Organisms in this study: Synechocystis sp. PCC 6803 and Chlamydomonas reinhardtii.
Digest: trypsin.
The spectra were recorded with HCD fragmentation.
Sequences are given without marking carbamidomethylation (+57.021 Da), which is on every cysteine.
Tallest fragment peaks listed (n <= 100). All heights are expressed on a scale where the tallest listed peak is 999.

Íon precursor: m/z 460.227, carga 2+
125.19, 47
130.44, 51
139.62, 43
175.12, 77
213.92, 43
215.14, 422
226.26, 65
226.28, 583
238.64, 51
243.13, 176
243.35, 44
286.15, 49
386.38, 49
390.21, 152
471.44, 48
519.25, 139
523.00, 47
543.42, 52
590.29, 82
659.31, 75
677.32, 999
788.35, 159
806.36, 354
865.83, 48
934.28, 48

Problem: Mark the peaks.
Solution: [(175.12, "y1 +R"), (390.21, "y4 +SAG"), (519.25, "y5 +E"), (590.29, "y6 +A"), (677.32, "y7 +S"), (806.36, "y8 +E"), (243.13, "b2 +IE"), (286.15, "y3-17"), (659.31, "y7-18"), (788.35, "y8-18"), (215.14, "a2")]

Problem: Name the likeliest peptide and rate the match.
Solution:
#1 IESAESAGR (high, 99%)